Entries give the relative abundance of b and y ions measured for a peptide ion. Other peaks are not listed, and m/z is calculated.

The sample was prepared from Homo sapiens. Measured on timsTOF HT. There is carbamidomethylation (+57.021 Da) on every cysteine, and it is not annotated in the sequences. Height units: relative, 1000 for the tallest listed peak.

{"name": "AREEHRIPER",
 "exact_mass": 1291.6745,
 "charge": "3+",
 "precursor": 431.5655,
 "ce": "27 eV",
 "mzs": [623.290,533.275,514.298,486.231,468.754,404.233,401.214,390.199,304.162],
 "intensities": [340,738,489,1000,681,660,518,560,354],
 "assignment": ["b5","y8++","y4","b4","y7++","y6++","y3","b6++","y2"]}

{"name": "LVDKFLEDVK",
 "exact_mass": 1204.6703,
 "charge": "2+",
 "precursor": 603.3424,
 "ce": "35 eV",
 "mzs": [1092.594,993.525,960.504,878.498,750.403,716.434,603.350,603.335,490.251,456.282,361.208],
 "intensities": [372,724,883,521,426,596,691,532,1000,691,500],
 "assignment": ["y9","y8","b8","y7","y6","b6","b5","y5","y4","b4","y3"]}

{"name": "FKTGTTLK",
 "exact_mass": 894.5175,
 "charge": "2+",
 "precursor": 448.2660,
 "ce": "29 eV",
 "mzs": [749.419,748.456,636.335,620.361,535.287,519.314,462.292,377.218,361.245,276.171,260.197],
 "intensities": [165,97,141,1000,158,327,224,158,81,127,121],
 "assignment": ["b7","y7","b6","y6","b5","y5","y4","b3","y3","b2","y2"]}

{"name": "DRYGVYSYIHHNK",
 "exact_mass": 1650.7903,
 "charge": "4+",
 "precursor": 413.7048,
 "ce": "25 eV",
 "mzs": [898.453,811.421,753.350,648.358,591.289,535.274,492.220,449.730,435.199,398.215],
 "intensities": [1000,310,468,667,516,611,365,810,310,262],
 "assignment": ["y7","y6","b12++","y5","b5","y4","b4","y7++","b3","y3"]}

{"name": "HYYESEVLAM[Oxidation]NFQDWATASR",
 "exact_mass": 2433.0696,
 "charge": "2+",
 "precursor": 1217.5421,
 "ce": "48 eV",
 "mzs": [1195.549,1092.500,1021.463,908.378,691.352,301.130],
 "intensities": [861,708,1000,508,831,954],
 "assignment": ["y10","b9","b8","b7","y6","b2"]}

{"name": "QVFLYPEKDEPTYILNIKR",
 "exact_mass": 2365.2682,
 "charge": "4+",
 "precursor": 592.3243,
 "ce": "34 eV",
 "mzs": [1117.673,1020.620,919.572,858.470,756.509,745.422,643.425,625.309,559.340,530.341,416.298,375.203,322.216,303.214],
 "intensities": [470,284,433,754,425,530,373,403,1000,575,284,604,828,328],
 "assignment": ["y9","y8","y7","y14++","y6","y12++","y5","b10++","y9++","y4","y3","b3","y5++","y2"]}

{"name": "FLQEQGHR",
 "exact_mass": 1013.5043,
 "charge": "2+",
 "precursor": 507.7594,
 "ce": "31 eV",
 "mzs": [867.443,754.359,626.300,518.261,497.258,389.218,369.199],
 "intensities": [269,977,1000,142,479,215,320],
 "assignment": ["y7","y6","y5","b4","y4","b3","y3"]}

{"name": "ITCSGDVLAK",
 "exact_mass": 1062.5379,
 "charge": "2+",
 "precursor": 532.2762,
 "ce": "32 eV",
 "mzs": [950.461,849.413,689.383,602.351,430.302,215.139],
 "intensities": [496,1000,432,376,368,736],
 "assignment": ["y9","y8","y7","y6","y4","b2"]}

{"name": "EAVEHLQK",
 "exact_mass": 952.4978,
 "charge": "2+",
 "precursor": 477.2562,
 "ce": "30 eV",
 "mzs": [824.462,807.400,753.425,679.341,654.357,566.257,525.314,429.198,388.255,300.155,275.171,201.087],
 "intensities": [530,228,860,226,1000,228,957,106,598,80,142,130],
 "assignment": ["y7","b7","y6","b6","y5","b5","y4","b4","y3","b3","y2","b2"]}